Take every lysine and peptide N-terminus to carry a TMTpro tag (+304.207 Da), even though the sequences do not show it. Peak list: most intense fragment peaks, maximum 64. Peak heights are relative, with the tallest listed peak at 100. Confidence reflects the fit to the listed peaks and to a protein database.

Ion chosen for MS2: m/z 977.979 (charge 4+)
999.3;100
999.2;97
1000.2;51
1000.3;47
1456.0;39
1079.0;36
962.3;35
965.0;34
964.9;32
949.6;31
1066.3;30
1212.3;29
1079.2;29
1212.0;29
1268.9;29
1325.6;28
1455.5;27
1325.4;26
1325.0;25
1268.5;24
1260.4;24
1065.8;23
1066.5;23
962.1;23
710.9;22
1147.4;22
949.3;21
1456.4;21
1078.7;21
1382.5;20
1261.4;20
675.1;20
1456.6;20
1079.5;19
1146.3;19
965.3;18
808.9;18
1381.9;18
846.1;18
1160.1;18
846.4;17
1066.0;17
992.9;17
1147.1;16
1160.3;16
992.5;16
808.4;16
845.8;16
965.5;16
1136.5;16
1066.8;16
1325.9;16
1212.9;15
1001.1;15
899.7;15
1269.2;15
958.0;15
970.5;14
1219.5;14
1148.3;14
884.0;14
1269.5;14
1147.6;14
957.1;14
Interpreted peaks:
675.1	y5
999.3	y8
1146.3	y9
1260.4	y10
808.4	y13++
957.1	b11++
992.5	b12++
1066.3	b13++
1147.4	b14++
1212.3	b15++
1268.5	b16++
1325.4	b17++
1382.5	b18++
1456.0	b19++
1000.2	y8 isotope
1147.1	y9 isotope
1261.4	y10 isotope
Assignment: ADN(deam)NFNKEQQNAFYEILNM(ox)PNLNEEQR, probability 15%; else ADNN(deam)FNKEQQNAFYEILNM(ox)PNLNEEQR, probability 15%; else ADNNFNKEQQN(deam)AFYEILNM(ox)PNLNEEQR, probability 15%; else ADNNFN(deam)KEQQNAFYEILNM(ox)PNLNEEQR, probability 15%; else something unlisted, probability 40%
The site of the modification is ambiguous.
Measured neutral mass: 3907.887 Da

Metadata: The specimen is from Homo sapiens. Recorded for this sample: material: pluripotent stem cell chromatin; extract: anti-PCGF3+5 chromatin immunoprecipitation (RIME). The protease used was trypsin. Instrument: Orbitrap Fusion Lumos, CID. Fragment tolerance: 0.5 m/z.